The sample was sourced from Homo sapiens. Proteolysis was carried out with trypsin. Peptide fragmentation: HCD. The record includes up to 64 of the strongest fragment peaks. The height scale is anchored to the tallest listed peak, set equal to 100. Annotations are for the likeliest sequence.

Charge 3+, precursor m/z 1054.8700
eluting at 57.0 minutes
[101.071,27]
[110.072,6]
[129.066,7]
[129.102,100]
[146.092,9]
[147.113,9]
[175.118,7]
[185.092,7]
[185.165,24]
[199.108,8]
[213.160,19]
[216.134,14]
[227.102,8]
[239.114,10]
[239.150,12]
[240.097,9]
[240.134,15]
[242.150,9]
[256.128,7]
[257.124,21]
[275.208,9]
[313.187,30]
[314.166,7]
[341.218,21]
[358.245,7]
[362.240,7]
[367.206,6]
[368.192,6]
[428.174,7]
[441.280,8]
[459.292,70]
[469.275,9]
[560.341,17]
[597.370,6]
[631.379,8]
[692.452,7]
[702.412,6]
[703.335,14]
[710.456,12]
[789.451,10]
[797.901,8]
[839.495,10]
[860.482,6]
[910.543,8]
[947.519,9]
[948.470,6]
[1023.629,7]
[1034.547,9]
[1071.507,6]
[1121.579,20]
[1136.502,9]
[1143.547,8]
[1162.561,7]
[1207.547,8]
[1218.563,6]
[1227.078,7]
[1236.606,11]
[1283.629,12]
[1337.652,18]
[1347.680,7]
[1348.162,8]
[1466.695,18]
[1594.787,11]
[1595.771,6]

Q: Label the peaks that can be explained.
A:
m/z 129.102: y1-H2O
m/z 459.292: y4
m/z 313.187: int(PSK)
m/z 101.071: imm. Q
m/z 185.165: a2
m/z 257.124: int(QQ)
m/z 341.218: b3
m/z 1121.579: y12
m/z 213.160: b2
m/z 1466.695: y15
m/z 1337.652: y14
m/z 560.341: y5
m/z 216.134: int(SK)
m/z 710.456: b6
m/z 1283.629: y25++
m/z 1594.787: y16
m/z 1236.606: y13
m/z 789.451: y8
m/z 839.495: b7
m/z 242.150: int(LQ)
m/z 275.208: y2
m/z 947.519: y10
m/z 1034.547: y11
m/z 147.113: y1
m/z 469.275: b4
m/z 199.108: int(TP)
m/z 797.901: y16++
m/z 910.543: b8
m/z 441.280: y4-H2O
m/z 631.379: y6
m/z 1143.547: b21-NH3++
m/z 1162.561: y23++
m/z 1023.629: b9
m/z 362.240: y3
m/z 1347.680: y26++
m/z 185.092: int(PS)
m/z 692.452: b6-H2O
m/z 1227.078: y24++
m/z 948.470: y19++
m/z 860.482: y9
m/z 1218.563: y24-NH3++
m/z 702.412: y7
m/z 597.370: b5

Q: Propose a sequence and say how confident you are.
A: {"VLQQKLEAIEDDSVKETDSSSASAATPSKK": "99%"}

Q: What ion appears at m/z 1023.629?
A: The peak at m/z 1023.629 comes from b9, that is, the first 9 residues (VLQQKLEAI), charge 1+.

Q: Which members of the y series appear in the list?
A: y1, y2, y3, y4, y5, y6, y7, y8, y9, y10, y11, y12, y13, y14, y15, y16, y19, y23, y24, y25 and y26.

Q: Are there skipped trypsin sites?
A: 3 missed: after K5, K15 and K29.

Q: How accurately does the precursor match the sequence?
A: theoretical_mz=1054.8719; error=-1.8 ppm.